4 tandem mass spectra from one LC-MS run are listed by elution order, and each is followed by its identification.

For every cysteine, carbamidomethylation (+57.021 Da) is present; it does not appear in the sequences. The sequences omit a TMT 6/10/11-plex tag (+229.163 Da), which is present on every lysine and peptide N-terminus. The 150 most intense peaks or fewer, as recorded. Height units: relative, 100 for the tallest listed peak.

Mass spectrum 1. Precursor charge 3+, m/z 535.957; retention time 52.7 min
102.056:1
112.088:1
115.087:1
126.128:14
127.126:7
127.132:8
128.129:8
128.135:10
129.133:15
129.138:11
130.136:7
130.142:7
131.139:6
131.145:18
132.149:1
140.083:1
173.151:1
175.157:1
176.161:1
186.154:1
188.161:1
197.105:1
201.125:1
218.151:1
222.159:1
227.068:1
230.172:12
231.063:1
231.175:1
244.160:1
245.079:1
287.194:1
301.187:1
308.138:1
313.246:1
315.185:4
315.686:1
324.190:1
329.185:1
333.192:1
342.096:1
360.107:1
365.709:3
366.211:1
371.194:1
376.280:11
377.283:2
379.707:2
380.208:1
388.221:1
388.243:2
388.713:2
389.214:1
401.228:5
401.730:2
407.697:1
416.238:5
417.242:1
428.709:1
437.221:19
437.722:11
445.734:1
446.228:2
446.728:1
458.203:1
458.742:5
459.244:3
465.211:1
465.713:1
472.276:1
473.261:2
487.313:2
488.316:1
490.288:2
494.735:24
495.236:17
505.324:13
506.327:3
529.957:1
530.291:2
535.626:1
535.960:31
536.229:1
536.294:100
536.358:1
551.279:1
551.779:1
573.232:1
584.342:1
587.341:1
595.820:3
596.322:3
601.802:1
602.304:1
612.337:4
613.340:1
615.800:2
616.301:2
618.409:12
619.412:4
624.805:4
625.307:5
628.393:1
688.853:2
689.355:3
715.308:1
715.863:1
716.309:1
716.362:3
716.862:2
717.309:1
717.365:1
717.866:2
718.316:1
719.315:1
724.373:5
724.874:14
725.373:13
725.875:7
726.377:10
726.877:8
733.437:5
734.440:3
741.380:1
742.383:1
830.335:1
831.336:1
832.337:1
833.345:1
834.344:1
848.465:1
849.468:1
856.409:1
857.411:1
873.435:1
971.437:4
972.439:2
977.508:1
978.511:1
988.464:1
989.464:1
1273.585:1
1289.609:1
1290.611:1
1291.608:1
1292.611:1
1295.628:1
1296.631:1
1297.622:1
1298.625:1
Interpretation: GEGREDDIEK
Confidence in the match: 0.99
Formula: C61[13C]8H114N16[15N]2O25
Calculated monoisotopic mass: 1604.8412 Da
Intensity explained: 58%
Bonds covered: 9 of 9
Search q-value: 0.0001
Protein: NADH dehydrogenase (Quinone) (Dhaf_1397, B8FNS8)
Order taken from the database: none
Peak identities: Imm-E (102.056); Imm-R-NH3 (112.088); reporter ion (126.128); reporter ion (127.126); reporter ion (127.132); reporter ion (128.129); reporter ion (128.135); reporter ion (129.133); reporter ion (129.138); reporter ion (130.136); reporter ion (130.142); reporter ion (131.139); reporter ion (131.145); reporter ion+i (132.149); int. ED-H2O (227.068); cleaved tag (230.172); int. DD (231.063); cleaved tag+i (231.175); y2-H2O^2 (244.160); int. ED (245.079); b1 (287.194); b4^2 (315.185); b4^2+i (315.686); int. EDD-H2O (342.096); int. EDD (360.107); b5-NH3^2 (371.194); y1 (376.280); y1+i (377.283); b5^2 (379.707); b5^2+i (380.208); a2 (388.243); b2 (416.238); b2+i (417.242); b6-NH3^2 (428.709); b6^2 (437.221); b6^2+i (437.722); int. GRED (458.203); b3 (473.261); y2-H2O (487.313); y2-H2O+i (488.316); b7^2 (494.735); b7^2+i (495.236); y2 (505.324); y2+i (506.327); precursor-H2O^3 (529.957); precursor^3 (535.960); b8^2 (551.279); b8^2+i (551.779); y8^2 (595.820); y8^2+i (596.322); b4-NH3 (612.337); b4-NH3+i (613.340); b9^2 (615.800); b9^2+i (616.301); y3 (618.409); y3+i (619.412); y4 (733.437); y4+i (734.440); b5-NH3 (741.380); b5-NH3+i (742.383); y5 (848.465); y5+i (849.468); b6-NH3 (856.409); b6-NH3+i (857.411); b6 (873.435); b7-NH3 (971.437); b7-NH3+i (972.439); y6 (977.508); y6+i (978.511); b7 (988.464); b7+i (989.464)

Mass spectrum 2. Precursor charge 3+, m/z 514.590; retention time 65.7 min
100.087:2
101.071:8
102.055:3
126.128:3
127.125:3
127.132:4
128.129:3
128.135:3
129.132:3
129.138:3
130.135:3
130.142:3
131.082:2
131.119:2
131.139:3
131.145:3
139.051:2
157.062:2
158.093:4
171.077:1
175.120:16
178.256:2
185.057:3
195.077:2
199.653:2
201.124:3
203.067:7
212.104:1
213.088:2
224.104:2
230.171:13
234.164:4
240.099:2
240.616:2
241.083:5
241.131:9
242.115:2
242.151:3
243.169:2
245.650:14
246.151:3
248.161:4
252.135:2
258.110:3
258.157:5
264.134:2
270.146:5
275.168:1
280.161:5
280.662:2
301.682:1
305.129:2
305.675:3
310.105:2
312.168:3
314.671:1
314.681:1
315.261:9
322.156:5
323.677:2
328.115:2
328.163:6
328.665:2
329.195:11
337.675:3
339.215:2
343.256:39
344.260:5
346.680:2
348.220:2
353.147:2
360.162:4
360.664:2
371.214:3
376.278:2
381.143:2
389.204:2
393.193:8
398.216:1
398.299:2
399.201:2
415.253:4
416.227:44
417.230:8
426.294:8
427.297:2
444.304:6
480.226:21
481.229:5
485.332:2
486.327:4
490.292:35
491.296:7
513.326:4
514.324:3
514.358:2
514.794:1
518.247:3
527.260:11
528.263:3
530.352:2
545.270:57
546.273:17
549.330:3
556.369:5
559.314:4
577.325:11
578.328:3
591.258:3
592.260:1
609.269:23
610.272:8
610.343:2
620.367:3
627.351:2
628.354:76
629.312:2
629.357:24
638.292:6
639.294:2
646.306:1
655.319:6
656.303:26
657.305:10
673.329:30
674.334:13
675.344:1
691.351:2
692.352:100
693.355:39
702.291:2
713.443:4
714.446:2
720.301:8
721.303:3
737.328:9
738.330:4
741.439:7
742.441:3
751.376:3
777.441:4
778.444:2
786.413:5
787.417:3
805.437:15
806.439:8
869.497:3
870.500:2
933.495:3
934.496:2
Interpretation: LM(+15.99)SDLQESAM(+15.99)R
Confidence in the match: 0.99
Formula: C59[13C]4H109N16[15N]O23S2
Calculated monoisotopic mass: 1540.7428 Da
Intensity explained: 75%
Bonds covered: 10 of 10
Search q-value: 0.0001
Protein: Chemotaxis protein CheA (Dhaf_4155, B8FTS1)
Order taken from the database: none
Peak identities: Imm-Q (101.071); Imm-E (102.055); reporter ion (126.128); reporter ion (127.125); reporter ion (127.132); reporter ion (128.129); reporter ion (128.135); reporter ion (129.132); reporter ion (129.138); reporter ion (130.135); reporter ion (130.142); reporter ion (131.139); reporter ion (131.145); y1-NH3 (158.093); y1 (175.120); cleaved tag (230.171); y4^2 (240.616); y2-CH4SO (258.157); y2-NH3 (305.129); a1 (315.261); y2 (322.156); y3-CH4SO (329.195); b1 (343.256); b1+i (344.260); y6-H2O^2 (360.162); y6-H2O^2+i (360.664); y3 (393.193); y4-CH4SO (416.227); y4-CH4SO+i (417.230); b2-CH4SO (426.294); b2-CH4SO+i (427.297); y4 (480.226); y4+i (481.229); b2 (490.292); b2+i (491.296); b3-CH4SO (513.326); y5-CH4SO (545.270); y5-CH4SO+i (546.273); a3 (549.330); b3-H2O (559.314); b3 (577.325); b3+i (578.328); y5-H2O (591.258); y5-H2O+i (592.260); y5 (609.269); y5+i (610.272); b4-CH4SO (628.354); b4-CH4SO+i (629.357); y6-CH4SO (673.329); y6-CH4SO+i (674.334); b4 (692.352); b4+i (693.355); y6-NH3 (720.301); y6-NH3+i (721.303); y6 (737.328); y6+i (738.330); b5-CH4SO (741.439); b5-CH4SO+i (742.441); a5 (777.441); a5+i (778.444); y7-CH4SO (786.413); y7-CH4SO+i (787.417); b5 (805.437); b5+i (806.439); b6-CH4SO (869.497); b6-CH4SO+i (870.500); b6 (933.495); b6+i (934.496)

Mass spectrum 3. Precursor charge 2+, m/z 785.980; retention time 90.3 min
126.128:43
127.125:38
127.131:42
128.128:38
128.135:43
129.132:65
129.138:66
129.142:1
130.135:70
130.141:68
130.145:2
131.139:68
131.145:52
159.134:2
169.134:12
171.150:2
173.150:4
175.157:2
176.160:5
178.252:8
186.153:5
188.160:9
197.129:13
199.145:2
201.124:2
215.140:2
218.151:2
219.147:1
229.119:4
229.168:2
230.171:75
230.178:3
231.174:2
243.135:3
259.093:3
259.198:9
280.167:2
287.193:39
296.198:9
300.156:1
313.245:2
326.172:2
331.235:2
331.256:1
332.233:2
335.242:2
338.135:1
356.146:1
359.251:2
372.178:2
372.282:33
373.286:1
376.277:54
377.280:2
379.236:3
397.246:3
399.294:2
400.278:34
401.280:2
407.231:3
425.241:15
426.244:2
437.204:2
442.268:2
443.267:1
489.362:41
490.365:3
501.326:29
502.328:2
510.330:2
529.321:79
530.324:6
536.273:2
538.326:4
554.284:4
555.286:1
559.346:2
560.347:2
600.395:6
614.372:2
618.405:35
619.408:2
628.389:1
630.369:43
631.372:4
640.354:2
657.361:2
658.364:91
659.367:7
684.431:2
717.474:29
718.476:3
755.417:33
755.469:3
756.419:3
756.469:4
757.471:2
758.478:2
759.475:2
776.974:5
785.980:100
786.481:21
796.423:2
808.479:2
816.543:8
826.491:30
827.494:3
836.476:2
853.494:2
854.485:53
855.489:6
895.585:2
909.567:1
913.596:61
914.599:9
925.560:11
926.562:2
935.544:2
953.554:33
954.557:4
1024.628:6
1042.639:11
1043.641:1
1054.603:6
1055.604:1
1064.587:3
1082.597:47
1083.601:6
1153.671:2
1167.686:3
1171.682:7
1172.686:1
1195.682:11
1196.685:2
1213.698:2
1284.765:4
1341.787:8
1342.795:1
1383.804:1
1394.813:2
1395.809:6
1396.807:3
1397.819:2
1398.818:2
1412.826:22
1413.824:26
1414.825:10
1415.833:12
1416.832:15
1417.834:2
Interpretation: GLEEPVVEIK
Confidence in the match: 0.99
Formula: C66[13C]8H125N13[15N]2O21
Calculated monoisotopic mass: 1569.9384 Da
Intensity explained: 89%
Bonds covered: 9 of 9
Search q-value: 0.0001
Protein: Signal transduction histidine kinase regulating citrate/malate metabolism (Dhaf_4335, B8FUS0)
Order taken from the database: none
Peak identities: reporter ion (126.128); reporter ion (127.125); reporter ion (127.131); reporter ion (128.128); reporter ion (128.135); reporter ion (129.132); reporter ion (129.138); reporter ion (129.142); reporter ion (130.135); reporter ion (130.141); reporter ion (130.145); reporter ion (131.139); reporter ion (131.145); int. PV-CO (169.134); int. VV-CO (171.150); int. PV (197.129); int. VV (199.145); int. VE-CO (201.124); int. LE-CO (215.140); int. VE (229.119); cleaved tag (230.171); cleaved tag+i (231.174); int. LE (243.135); int. EE (259.093); a1 (259.198); b1 (287.193); int. PVV (296.198); int. EPV (326.172); int. EEP-H2O (338.135); int. EEP (356.146); y1-NH3 (359.251); int. LEE (372.178); a2 (372.282); a2+i (373.286); y1 (376.277); y1+i (377.280); b2 (400.278); b2+i (401.280); int. EPVV (425.241); int. EPVV+i (426.244); y2 (489.362); y2+i (490.365); a3 (501.326); a3+i (502.328); b3 (529.321); b3+i (530.324); int. PVVEI (538.326); y3-H2O (600.395); y3 (618.405); y3+i (619.408); a4 (630.369); a4+i (631.372); b4-H2O (640.354); b4 (658.364); b4+i (659.367); y4 (717.474); y4+i (718.476); b5 (755.417); b5+i (756.419); precursor-H2O^2 (776.974); precursor^2 (785.980); precursor^2+i (786.481); y5 (816.543); a6 (826.491); a6+i (827.494); b6-H2O (836.476); b6 (854.485); b6+i (855.489); y6-H2O (895.585); y6 (913.596); y6+i (914.599); a7 (925.560); a7+i (926.562); b7-H2O (935.544); b7 (953.554); b7+i (954.557); y7-H2O (1024.628); y7 (1042.639); y7+i (1043.641); a8 (1054.603); a8+i (1055.604); b8-H2O (1064.587); b8 (1082.597); b8+i (1083.601); y8-H2O (1153.671); a9 (1167.686); y8 (1171.682); y8+i (1172.686); b9 (1195.682); b9+i (1196.685); y9 (1284.765)

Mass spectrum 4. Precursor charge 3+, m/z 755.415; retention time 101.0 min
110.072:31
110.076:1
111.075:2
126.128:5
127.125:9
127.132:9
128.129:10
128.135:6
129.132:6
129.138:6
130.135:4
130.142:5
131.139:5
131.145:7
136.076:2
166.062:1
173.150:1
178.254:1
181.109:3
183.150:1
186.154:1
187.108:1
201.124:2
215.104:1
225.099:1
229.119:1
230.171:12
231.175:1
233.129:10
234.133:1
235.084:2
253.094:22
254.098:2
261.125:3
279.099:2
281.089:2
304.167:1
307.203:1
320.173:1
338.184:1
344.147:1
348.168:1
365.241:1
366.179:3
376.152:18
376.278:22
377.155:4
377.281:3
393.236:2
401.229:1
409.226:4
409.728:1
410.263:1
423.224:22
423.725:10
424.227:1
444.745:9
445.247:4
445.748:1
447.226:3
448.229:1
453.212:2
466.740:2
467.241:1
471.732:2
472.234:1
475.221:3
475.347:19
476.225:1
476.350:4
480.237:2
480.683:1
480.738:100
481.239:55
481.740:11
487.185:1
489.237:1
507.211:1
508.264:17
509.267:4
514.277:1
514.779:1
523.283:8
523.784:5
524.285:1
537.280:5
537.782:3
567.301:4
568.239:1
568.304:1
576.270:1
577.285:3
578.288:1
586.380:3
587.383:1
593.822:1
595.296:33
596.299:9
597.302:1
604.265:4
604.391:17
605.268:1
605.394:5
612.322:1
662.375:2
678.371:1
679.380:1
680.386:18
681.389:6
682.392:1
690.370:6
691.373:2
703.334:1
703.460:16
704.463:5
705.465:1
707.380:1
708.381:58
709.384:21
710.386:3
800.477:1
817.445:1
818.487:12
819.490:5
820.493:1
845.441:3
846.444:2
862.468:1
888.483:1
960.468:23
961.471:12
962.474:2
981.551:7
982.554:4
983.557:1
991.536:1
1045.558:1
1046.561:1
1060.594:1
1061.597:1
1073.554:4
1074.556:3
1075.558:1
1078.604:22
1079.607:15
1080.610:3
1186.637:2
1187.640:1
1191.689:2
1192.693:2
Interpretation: YDSIHDILPYDVEVK
Confidence in the match: 0.99
Formula: C99[13C]8H164N20[15N]2O31
Calculated monoisotopic mass: 2263.2142 Da
Intensity explained: 92%
Bonds covered: 14 of 14
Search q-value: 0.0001
Protein: Glyceraldehyde-3-phosphate dehydrogenase (Dhaf_2756, B8FWG9)
Order taken from the database: none
Peak identities: Imm-H (110.072); Imm-H+i (111.075); reporter ion (126.128); reporter ion (127.125); reporter ion (127.132); reporter ion (128.129); reporter ion (128.135); reporter ion (129.132); reporter ion (129.138); reporter ion (130.135); reporter ion (130.142); reporter ion (131.139); reporter ion (131.145); Imm-Y (136.076); int. DV-CO (187.108); int. SI (201.124); int. DV (215.104); int. HD-CO (225.099); int. DI (229.119); cleaved tag (230.171); cleaved tag+i (231.175); int. PY-CO (233.129); int. PY-CO+i (234.133); int. HD (253.094); int. HD+i (254.098); int. PY (261.125); int. YD (279.099); int. SIH-H2O (320.173); int. SIH (338.184); int. DVE (344.147); a1 (365.241); int. IHD (366.179); int. PYD (376.152); y1 (376.278); int. PYD+i (377.155); y1+i (377.281); b1 (393.236); b5^2 (423.224); b5^2+i (423.725); b5^2+2i (424.227); int. DSIH (453.212); b6-H2O^2 (471.732); b6-H2O^2+i (472.234); int. PYDV (475.221); y2 (475.347); int. PYDV+i (476.225); y2+i (476.350); b6^2 (480.738); b6^2+i (481.239); b6^2+2i (481.740); int. LPYD (489.237); int. YDVE (507.211); b2 (508.264); b2+i (509.267); b7^2 (537.280); b7^2+i (537.782); a3 (567.301); a3+i (568.304); b3-H2O (577.285); b3-H2O+i (578.288); y3-H2O (586.380); y3-H2O+i (587.383); b8^2 (593.822); b3 (595.296); b3+i (596.299); b3+2i (597.302); int. PYDVE (604.265); y3 (604.391); int. PYDVE+i (605.268); y3+i (605.394); a4 (680.386); a4+i (681.389); a4+2i (682.392); b4-H2O (690.370); b4-H2O+i (691.373); int. PYDVEV (703.334); y4 (703.460); y4+i (704.463); y4+2i (705.465); b4 (708.381); b4+i (709.384); b4+2i (710.386); y5-H2O (800.477); a5 (817.445); y5 (818.487); y5+i (819.490); y5+2i (820.493); b5 (845.441); b5+i (846.444); b6 (960.468); b6+i (961.471); b6+2i (962.474); y6 (981.551); y6+i (982.554); y6+2i (983.557); a7 (1045.558); a7+i (1046.561); y7-H2O (1060.594); y7-H2O+i (1061.597); b7 (1073.554); b7+i (1074.556); b7+2i (1075.558); y7 (1078.604); y7+i (1079.607); y7+2i (1080.610); b8 (1186.637); b8+i (1187.640); y8 (1191.689); y8+i (1192.693)

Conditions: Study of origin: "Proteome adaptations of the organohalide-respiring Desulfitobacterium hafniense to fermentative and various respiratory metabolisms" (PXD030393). Sample species: Desulfitobacterium hafniense DCB-2. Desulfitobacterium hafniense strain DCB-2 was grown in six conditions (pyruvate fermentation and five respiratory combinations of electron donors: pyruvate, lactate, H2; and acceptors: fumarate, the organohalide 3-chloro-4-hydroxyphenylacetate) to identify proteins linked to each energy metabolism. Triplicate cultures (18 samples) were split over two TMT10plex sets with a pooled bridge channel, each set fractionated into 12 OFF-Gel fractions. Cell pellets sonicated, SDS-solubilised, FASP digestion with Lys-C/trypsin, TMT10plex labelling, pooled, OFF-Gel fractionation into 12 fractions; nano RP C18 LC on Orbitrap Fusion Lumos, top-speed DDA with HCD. The sample: strain: DCB-2; material: cells; extract: OFF-Gel peptide fraction; fraction: 01. Digestion protease: trypsin. The measurements used Orbitrap Fusion Lumos as the mass spectrometer and HCD for fragmentation.